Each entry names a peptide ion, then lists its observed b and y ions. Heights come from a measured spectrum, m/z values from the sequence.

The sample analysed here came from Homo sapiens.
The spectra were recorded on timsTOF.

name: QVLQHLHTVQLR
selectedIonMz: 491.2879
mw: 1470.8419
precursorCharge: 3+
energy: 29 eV
MZ: [341.218, 377.222, 416.262, 433.764, 502.293, 515.330, 566.323, 616.378, 622.865, 672.399, 753.437, 866.521, 957.526, 1003.580]
height: [45, 42, 16, 38, 52, 19, 34, 22, 33, 30, 100, 20, 8, 34]
annotation: ["b3", "y6^2", "y3", "y7^2", "y8^2", "y4", "y9^2", "y5", "y10^2", "y11^2", "y6", "y7", "b8", "y8"]

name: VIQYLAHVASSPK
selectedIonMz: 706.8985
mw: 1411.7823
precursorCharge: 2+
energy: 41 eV
MZ: [341.218, 418.230, 489.267, 504.282, 588.335, 617.366, 688.403, 725.394, 796.431, 825.462, 909.515, 924.530, 995.567, 1072.579, 1200.637]
height: [77, 84, 65, 66, 42, 78, 54, 100, 34, 68, 43, 60, 28, 75, 9]
annotation: ["b3", "y4", "y5", "b4", "y6", "b5", "b6", "y7", "y8", "b7", "y9", "b8", "b9", "y10", "y11"]

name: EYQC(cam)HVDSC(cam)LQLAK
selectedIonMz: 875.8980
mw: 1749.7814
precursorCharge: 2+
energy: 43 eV
MZ: [331.234, 459.293, 572.377, 581.202, 718.261, 732.407, 817.330, 932.357, 934.466, 1019.389, 1033.535, 1292.503]
height: [100, 48, 60, 71, 40, 35, 56, 53, 71, 30, 59, 31]
annotation: ["y3", "y4", "y5", "b4", "b5", "y6", "b6", "b7", "y8", "b8", "y9", "b10"]

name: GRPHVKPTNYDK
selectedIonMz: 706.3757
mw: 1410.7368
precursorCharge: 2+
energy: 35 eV
MZ: [448.242, 547.310, 640.294, 675.405, 737.346]
height: [68, 100, 66, 94, 62]
annotation: ["b4", "b5", "y5", "b6", "y6"]

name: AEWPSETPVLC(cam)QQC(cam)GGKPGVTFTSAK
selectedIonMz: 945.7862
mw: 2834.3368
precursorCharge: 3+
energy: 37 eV
MZ: [387.166, 484.219, 571.251, 655.332, 700.294, 801.341, 907.488, 919.948, 1018.009, 1068.532, 1225.096]
height: [73, 45, 73, 48, 30, 25, 50, 77, 50, 100, 36]
annotation: ["b3", "b4", "b5", "y13^2", "b6", "b7", "y9", "y17^2", "y19^2", "y20^2", "y23^2"]

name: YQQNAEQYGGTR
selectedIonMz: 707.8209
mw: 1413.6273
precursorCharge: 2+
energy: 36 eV
MZ: [292.129, 333.188, 390.210, 420.188, 553.273, 605.268, 681.331, 810.374, 881.411, 995.454, 1123.513]
height: [100, 77, 65, 42, 60, 24, 66, 70, 53, 65, 68]
annotation: ["b2", "y3", "y4", "b3", "y5", "b5", "y6", "y7", "y8", "y9", "y10"]

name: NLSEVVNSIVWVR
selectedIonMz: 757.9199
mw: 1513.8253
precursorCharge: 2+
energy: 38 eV
MZ: [315.166, 444.209, 460.267, 559.335, 642.346, 759.451, 873.494, 972.562, 1071.631, 1287.706]
height: [41, 74, 80, 58, 82, 26, 63, 100, 34, 8]
annotation: ["b3", "b4", "y3", "y4", "b6", "y6", "y7", "y8", "y9", "y11"]

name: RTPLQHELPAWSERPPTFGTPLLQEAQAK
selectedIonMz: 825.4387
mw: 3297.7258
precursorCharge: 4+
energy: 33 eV
MZ: [431.730, 488.272, 546.288, 572.317, 596.352, 651.856, 665.357, 674.347, 733.410, 787.431, 862.453, 900.515, 942.005, 975.537, 985.521, 997.568, 1078.560, 1114.079, 1151.590, 1162.605, 1219.147, 1256.658]
height: [86, 15, 55, 58, 16, 36, 38, 35, 8, 77, 7, 31, 45, 100, 85, 11, 71, 28, 77, 72, 32, 58]
annotation: ["b7^2", "b8^2", "y5", "b10^2", "b5", "y12^2", "b11^2", "y6", "b6", "y7", "b7", "y8", "y17^2", "b8", "y18^2", "y9", "y19^2", "y20^2", "b20^2", "y21^2", "y22^2", "b22^2"]